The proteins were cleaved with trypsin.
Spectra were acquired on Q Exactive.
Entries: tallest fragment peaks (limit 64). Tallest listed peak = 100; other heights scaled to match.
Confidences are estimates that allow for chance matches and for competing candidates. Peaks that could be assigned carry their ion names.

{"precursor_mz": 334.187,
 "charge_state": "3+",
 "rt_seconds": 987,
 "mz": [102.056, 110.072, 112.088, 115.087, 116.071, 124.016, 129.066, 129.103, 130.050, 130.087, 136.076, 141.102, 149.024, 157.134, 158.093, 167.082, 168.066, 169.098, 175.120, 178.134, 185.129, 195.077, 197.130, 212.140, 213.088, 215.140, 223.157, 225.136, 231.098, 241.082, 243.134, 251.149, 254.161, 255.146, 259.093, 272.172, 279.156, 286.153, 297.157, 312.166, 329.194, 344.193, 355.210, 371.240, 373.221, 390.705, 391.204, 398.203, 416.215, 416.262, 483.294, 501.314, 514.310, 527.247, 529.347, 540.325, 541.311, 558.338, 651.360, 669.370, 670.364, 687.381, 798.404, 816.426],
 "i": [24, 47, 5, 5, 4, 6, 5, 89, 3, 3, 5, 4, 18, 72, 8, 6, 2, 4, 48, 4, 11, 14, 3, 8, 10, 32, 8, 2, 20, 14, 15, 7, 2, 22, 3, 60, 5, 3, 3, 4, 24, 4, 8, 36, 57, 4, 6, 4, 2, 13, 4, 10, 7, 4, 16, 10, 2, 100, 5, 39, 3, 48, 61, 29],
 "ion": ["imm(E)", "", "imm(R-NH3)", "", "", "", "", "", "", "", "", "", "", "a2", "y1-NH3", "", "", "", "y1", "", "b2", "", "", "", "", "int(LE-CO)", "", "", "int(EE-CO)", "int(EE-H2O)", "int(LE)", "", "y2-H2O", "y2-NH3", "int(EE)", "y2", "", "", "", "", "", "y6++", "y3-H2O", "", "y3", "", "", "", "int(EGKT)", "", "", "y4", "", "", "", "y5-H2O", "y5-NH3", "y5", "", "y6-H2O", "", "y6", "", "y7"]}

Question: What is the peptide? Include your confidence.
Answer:
1. ALEEGKTPR 99%